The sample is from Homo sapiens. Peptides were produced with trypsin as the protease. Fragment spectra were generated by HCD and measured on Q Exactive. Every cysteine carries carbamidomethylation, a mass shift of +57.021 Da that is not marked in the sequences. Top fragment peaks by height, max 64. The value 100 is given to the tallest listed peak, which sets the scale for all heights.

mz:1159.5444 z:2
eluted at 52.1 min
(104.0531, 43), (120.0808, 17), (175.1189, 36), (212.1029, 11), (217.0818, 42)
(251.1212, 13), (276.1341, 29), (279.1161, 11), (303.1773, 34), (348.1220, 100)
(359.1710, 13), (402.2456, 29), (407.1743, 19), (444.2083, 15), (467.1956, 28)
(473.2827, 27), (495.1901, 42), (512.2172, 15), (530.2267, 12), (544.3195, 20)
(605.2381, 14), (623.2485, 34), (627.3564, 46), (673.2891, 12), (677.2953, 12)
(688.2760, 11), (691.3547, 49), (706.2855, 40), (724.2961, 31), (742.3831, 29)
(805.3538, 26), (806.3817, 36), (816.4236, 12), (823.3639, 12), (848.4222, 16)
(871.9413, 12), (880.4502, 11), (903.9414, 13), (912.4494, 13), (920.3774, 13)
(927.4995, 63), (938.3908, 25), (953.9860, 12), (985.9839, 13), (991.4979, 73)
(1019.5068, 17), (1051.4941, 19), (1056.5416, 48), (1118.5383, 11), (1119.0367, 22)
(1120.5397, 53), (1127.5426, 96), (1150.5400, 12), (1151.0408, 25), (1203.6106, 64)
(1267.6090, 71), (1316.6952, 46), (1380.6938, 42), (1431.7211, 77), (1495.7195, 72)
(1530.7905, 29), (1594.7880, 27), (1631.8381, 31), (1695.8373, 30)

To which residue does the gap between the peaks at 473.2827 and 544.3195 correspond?
The separation is 71.0368, consistent with alanine (A) at residue mass 71.0371.

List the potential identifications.
TDMFQTVDLFEGKDM[Oxidation]AAVQR
Confidence: 0.99

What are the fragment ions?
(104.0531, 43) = imm(M), (120.0808, 17) = imm(F), (175.1189, 36) = y1, (212.1029, 11) = unknown, (217.0818, 42) = b2
(251.1212, 13) = int MF-CO, (276.1341, 29) = int FQ, (279.1161, 11) = int MF, (303.1773, 34) = y2, (348.1220, 100) = b3
(359.1710, 13) = unknown, (402.2456, 29) = y3, (407.1743, 19) = int MFQ, (444.2083, 15) = int QTVD, (467.1956, 28) = a4
(473.2827, 27) = y4, (495.1901, 42) = b4, (512.2172, 15) = unknown, (530.2267, 12) = unknown, (544.3195, 20) = y5
(605.2381, 14) = b5-H2O, (623.2485, 34) = b5, (627.3564, 46) = y6-CH4SO, (673.2891, 12) = unknown, (677.2953, 12) = unknown
(688.2760, 11) = unknown, (691.3547, 49) = y6, (706.2855, 40) = b6-H2O, (724.2961, 31) = b6, (742.3831, 29) = y7-CH4SO
(805.3538, 26) = b7-H2O, (806.3817, 36) = y7, (816.4236, 12) = y15-CH4SO 2+, (823.3639, 12) = b7, (848.4222, 16) = y15 2+
(871.9413, 12) = unknown, (880.4502, 11) = y16-CH4SO 2+, (903.9414, 13) = y16-NH3 2+, (912.4494, 13) = y16 2+, (920.3774, 13) = b8-H2O
(927.4995, 63) = y9-CH4SO, (938.3908, 25) = b8, (953.9860, 12) = y17-CH4SO 2+, (985.9839, 13) = y17 2+, (991.4979, 73) = y9
(1019.5068, 17) = unknown, (1051.4941, 19) = unknown, (1056.5416, 48) = y10-CH4SO, (1118.5383, 11) = unknown, (1119.0367, 22) = unknown
(1120.5397, 53) = y10, (1127.5426, 96) = parent-CH4SO 2+, (1150.5400, 12) = parent-H2O 2+, (1151.0408, 25) = parent-H2O 2+ iso1, (1203.6106, 64) = y11-CH4SO
(1267.6090, 71) = y11, (1316.6952, 46) = y12-CH4SO, (1380.6938, 42) = y12, (1431.7211, 77) = y13-CH4SO, (1495.7195, 72) = y13
(1530.7905, 29) = y14-CH4SO, (1594.7880, 27) = y14, (1631.8381, 31) = y15-CH4SO, (1695.8373, 30) = y15

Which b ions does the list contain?
b2, b3, b4, b5, b6, b7 and b8.